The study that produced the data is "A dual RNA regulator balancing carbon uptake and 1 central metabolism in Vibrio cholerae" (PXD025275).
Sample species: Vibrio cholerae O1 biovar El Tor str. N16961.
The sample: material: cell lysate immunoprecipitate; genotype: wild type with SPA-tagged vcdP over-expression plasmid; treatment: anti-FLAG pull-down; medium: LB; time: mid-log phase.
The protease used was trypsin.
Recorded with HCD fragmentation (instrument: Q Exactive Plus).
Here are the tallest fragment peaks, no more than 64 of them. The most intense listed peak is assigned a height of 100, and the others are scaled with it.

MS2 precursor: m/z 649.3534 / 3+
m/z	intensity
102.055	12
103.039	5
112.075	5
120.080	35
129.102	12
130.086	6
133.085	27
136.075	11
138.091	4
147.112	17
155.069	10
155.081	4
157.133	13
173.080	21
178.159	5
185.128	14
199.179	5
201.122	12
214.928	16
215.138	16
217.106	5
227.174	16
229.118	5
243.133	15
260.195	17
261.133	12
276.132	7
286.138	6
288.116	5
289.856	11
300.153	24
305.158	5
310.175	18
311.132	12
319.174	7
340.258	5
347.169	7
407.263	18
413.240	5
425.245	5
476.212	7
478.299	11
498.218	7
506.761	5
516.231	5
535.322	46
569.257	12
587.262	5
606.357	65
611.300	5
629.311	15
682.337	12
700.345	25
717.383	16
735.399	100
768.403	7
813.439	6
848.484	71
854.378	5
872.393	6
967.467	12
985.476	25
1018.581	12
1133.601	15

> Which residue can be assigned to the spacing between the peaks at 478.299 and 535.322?
Peak-to-peak difference 57.023; matches glycine (G), residue mass 57.021.

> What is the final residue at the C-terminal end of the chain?
That is lysine (K).

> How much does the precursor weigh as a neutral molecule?
Taking the proton mass 1.00728 off the m/z and then multiplying by 3 gives 1945.038 Da.

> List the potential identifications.
LADLSEALDGLIEAGAFIK, probability 99%

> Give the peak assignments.
102.055,imm E
120.080,imm F
129.102,y1-18
130.086,y1-17
147.112,y1
157.133,a2
185.128,b2
199.179,int. LI-28
201.122,int. LS
215.138,int. IE-28
227.174,int. LI
229.118,int. DL
243.133,int. IE
260.195,y2
276.132,int. GAF
286.138,int. LDG
288.116,int. SEA
300.153,b3
347.169,int. AGAF
407.263,y3
413.240,b4
478.299,y4
535.322,y5
606.357,y6
611.300,b6-18
629.311,b6
682.337,b7-18
700.345,b7
717.383,y7-18
735.399,y7
813.439,b8
848.484,y8
967.467,b10-18
985.476,b10
1018.581,y10
1133.601,y11

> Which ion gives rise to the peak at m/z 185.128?
m/z 185.128 is identified as b2, representing the first 2 residues (LA), charge 1+.

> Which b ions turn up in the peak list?
b2, b3, b4, b6, b7, b8 and b10.

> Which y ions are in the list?
y1, y2, y3, y4, y5, y6, y7, y8, y10 and y11.

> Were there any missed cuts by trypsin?
Count: 0.